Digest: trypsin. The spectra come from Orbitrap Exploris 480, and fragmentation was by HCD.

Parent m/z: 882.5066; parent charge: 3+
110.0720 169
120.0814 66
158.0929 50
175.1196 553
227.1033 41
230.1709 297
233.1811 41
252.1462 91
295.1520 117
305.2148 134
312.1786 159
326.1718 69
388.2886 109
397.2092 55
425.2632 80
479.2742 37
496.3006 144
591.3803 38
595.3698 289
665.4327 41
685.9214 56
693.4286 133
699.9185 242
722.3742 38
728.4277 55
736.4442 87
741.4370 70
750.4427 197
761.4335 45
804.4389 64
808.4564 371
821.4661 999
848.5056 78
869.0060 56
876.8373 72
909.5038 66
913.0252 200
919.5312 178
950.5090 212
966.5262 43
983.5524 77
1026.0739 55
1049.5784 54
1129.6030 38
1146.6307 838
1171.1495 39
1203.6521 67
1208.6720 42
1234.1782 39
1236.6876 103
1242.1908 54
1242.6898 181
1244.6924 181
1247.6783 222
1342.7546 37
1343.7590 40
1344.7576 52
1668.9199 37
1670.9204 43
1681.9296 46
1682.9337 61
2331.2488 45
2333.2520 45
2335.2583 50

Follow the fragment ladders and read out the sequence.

Precursor m/z = 882.5066, charge = 3+, neutral mass = 2644.498 Da.

The y series goes from the C-terminus, and its starting value is water plus a proton (19.018):
y1 175.1196: +156.1018 = R
y2 312.1786: +137.0590 = H
y3 425.2632: +113.0846 = L/I
y4 496.3006: +71.0374 = A
y5 595.3698: +99.0692 = V
y7 821.4661: +226.0963 = maybe E + P; order not shown
y8 950.5090: +129.0429 = E
y9 1049.5784: +99.0694 = V
y10 1146.6307: +97.0523 = P
y11 1247.6783: +101.0476 = T
What is left from the last y ion to MH+: 1397.83 = an unresolved gap

b ladder as read from the N-terminus, with a proton (1.007) as the base:
b? 693.4286: +692.4213 = an unresolved gap
b? 808.4564: +115.0278 = D
b? 909.5038: +101.0474 = T
b? 966.5262: +57.0224 = G

Joining the ladders at b 966.5262 and y 1247.6783: 432.31 = K(+304.21)

These singly charged ions give only part of the sequence: [692.4213]DTGK(+304.21)TPVE[226.0963]VALHR. Each L may be isoleucine.

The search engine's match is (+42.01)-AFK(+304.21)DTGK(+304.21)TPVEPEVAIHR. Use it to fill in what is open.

692.4213 = (+42.01)-AFK(+304.21) (calculated 692.418)
226.0963 = PE (calculated 226.095)
Whole peptide: calculated 2644.483 Da, measured 2644.498.

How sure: 0.99
Ion assignments: 175.1196 (y1), 312.1786 (y2), 425.2632 (y3), 496.3006 (y4), 595.3698 (y5), 821.4661 (y7), 950.5090 (y8), 1049.5784 (y9), 1146.6307 (y10), 1247.6783 (y11), 869.0060 (y13 2+), 919.5312 (y14 2+), 693.4286 (b3), 808.4564 (b4), 909.5038 (b5), 966.5262 (b6), 699.9185 (b7 2+), 750.4427 (b8 2+), 848.5056 (b10 2+), 913.0252 (b11 2+), 1026.0739 (b13 2+), 158.0929 (y1-NH3), 295.1520 (y2-NH3), 479.2742 (y4-NH3), 804.4389 (y7-NH3), 1129.6030 (y10-NH3), 741.4370 (b8-H2O 2+), 665.4327 (a3), 876.8373 (precursor-NH3 3+), 227.1033 (internal EP), 326.1718 (internal PVE), 397.2092 (internal PEVA), 591.3803 (internal TGK(+304.21)), 110.0720 (imm H), 120.0814 (imm F), 305.2148 (tag ion)